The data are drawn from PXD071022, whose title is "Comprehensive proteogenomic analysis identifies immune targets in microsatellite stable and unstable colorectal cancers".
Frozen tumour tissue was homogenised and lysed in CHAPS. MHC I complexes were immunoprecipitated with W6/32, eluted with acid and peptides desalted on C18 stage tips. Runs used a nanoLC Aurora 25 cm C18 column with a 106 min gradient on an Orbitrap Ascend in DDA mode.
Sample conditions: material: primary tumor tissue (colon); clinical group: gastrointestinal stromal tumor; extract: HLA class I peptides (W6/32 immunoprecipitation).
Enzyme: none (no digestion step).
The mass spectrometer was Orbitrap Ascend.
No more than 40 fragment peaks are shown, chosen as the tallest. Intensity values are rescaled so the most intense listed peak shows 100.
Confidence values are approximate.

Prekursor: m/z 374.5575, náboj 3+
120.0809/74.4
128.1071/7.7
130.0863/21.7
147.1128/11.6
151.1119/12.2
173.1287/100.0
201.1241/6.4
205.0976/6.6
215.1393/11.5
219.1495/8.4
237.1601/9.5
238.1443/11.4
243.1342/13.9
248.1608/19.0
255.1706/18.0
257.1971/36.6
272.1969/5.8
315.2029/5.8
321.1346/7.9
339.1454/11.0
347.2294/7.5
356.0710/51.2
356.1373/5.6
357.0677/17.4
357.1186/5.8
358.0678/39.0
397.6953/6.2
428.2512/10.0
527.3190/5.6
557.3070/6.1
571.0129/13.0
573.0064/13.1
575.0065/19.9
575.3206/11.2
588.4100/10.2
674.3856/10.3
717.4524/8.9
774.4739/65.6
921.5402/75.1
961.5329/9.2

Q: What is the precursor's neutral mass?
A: Result 1120.651 Da; calc: (m/z − 1.00728) × 3.

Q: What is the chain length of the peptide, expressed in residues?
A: Residue count: 10.

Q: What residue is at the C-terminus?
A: Lysine, symbol K.

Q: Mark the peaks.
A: {"imm. F": 120.0809, "y1-17": 130.0863, "y1": 147.1128, "a2": 173.1287, "b2": 201.1241, "internal FG": 205.0976, "y2": 248.1608, "y3": 347.2294, "internal GEKL": 428.2512, "y5": 588.4100, "y6": 717.4524, "y7": 774.4739, "y8": 921.5402}

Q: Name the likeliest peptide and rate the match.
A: TVFGEKLVTK [almost certain]

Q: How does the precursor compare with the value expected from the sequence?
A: Since the calculated m/z is 374.5570, the error works out to +1.3 ppm.

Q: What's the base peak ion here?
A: The ion at m/z 173.1287 is a2, corresponding to the first 2 residues (TV), charge 1+, minus CO.

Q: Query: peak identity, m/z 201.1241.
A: Ion b2 is the peak at m/z 201.1241: the first 2 residues (TV), charge 1+.

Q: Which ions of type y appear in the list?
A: y1, y2, y3, y5, y6, y7 and y8.